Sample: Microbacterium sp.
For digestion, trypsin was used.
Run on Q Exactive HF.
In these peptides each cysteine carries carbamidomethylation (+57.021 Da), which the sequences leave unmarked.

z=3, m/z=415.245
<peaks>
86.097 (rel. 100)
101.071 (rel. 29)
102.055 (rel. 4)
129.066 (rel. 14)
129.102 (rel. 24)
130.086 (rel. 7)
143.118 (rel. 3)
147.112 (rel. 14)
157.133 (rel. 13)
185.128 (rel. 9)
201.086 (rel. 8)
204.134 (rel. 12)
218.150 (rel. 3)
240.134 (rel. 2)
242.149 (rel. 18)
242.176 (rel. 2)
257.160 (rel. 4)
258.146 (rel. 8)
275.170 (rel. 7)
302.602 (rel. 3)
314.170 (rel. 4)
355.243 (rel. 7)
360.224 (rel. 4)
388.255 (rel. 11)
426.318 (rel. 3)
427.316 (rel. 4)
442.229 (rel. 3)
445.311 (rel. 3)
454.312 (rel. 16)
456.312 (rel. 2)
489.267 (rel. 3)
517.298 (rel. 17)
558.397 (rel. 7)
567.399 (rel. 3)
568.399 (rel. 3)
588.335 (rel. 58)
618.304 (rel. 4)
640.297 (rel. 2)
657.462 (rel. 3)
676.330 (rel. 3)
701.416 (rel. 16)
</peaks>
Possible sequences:
1. EGARGDVLKGLK picked at isotope +1 [favoured, 80%]
Interpreted peaks:
147.112,y1
445.311,y4
558.397,y5
657.462,y6
129.102,y1-H2O
130.086,y1-NH3
102.055,a1
86.097,imm. L/I